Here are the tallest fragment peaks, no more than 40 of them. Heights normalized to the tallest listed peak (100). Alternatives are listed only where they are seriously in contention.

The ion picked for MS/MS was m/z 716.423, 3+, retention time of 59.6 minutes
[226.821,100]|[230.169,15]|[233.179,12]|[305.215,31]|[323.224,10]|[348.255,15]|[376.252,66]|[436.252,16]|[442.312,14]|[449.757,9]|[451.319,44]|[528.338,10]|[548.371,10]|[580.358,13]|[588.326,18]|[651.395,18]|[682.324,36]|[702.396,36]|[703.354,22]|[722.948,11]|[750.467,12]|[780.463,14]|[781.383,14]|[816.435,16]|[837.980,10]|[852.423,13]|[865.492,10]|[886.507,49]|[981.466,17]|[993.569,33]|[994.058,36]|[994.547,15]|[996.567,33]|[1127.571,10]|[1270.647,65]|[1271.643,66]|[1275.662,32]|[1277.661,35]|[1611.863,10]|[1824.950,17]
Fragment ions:
m/z 451.319: y1
m/z 442.312: y2(2+)
m/z 528.338: y4(2+)
m/z 722.948: y7(2+)
m/z 780.463: y8(2+)
m/z 837.980: y9(2+)
m/z 886.507: y10(2+)
m/z 376.252: b1
m/z 588.326: b3
m/z 703.354: b4
m/z 816.435: b5
m/z 348.255: a1
m/z 305.215: intact tag
Top hit: [TMTpro]-APN[Deamidated]DIYIGDK[TMTpro]K[TMTpro]
Confidence: 99%
Modified residues: a TMTpro tag on the N-terminus, deamidation on N3, a TMTpro tag on K10 and a TMTpro tag on K11
Formula: C79[13C]21H162N16[15N]6O28
Theoretical neutral mass: 2146.2456 Da
Bond coverage: 8 of 10
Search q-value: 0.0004
Protein: Biotin--synthetase (birA, Q6MJL2)
Location: 123-133
Observed mass: 2146.247 Da

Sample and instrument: The protease used was trypsin. The mass spectrometer was Orbitrap Fusion Lumos.